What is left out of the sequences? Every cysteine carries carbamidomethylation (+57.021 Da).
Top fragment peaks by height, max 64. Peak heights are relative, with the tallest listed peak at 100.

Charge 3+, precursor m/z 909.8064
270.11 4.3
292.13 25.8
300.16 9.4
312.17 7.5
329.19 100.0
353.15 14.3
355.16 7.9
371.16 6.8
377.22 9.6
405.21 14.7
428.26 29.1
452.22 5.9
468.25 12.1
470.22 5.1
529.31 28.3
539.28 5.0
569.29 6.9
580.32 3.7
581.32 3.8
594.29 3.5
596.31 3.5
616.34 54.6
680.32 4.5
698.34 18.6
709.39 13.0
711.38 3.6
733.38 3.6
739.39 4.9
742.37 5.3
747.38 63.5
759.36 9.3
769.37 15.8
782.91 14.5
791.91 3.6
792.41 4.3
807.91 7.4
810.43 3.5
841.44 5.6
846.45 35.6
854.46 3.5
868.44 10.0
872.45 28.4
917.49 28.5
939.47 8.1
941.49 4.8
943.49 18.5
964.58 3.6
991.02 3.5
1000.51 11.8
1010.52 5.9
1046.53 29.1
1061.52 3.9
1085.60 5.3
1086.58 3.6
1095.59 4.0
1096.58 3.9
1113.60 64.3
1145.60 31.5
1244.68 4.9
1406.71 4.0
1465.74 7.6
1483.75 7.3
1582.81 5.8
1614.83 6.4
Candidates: {"AGYLPQEIAGLPDGTVVEAVMSTVPGR": "99%"}
Calculated monoisotopic mass: 2726.3949 Da | Error: +0.9 ppm | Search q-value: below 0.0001 | Order not shown by the fragments: A1-Y3, P5-E7, P12-T15, P25-R27
Fragment ions: internal PDG = 270.11; b3 = 292.13; internal VEA = 300.16; y3-NH3 = 312.17; y3 = 329.19; internal PQE = 355.16; internal PDGT = 371.16; a4 = 377.22; b4 = 405.21; y4 = 428.26; internal LPQE = 468.25; internal PDGTV = 470.22; y5 = 529.31; internal PQEIA = 539.28; internal PDGTVV = 569.29; internal PQEIAG = 596.31; y6 = 616.34; y7 = 747.38; b7 = 759.36; y16^2 = 807.91; y8 = 846.45; b8 = 872.45; y9 = 917.49; b9 = 943.49; b10 = 1000.51; y10 = 1046.53; a11 = 1085.60; b11-H2O = 1095.59; b11-NH3 = 1096.58; b11 = 1113.60; y11 = 1145.60; b15-H2O = 1465.74; b15 = 1483.75; b16 = 1582.81; y16 = 1614.83

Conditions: The sample is from Myxococcus xanthus DK 1622. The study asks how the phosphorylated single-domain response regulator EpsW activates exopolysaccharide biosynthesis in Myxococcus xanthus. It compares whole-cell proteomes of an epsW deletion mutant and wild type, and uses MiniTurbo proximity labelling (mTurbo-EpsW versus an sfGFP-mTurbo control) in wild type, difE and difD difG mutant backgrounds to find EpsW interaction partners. Sample conditions: strain: DK1622 background; material: cells. Peptides were generated by digestion with trypsin. For these measurements the instrument was Orbitrap Exploris 480 and fragmentation was done by HCD.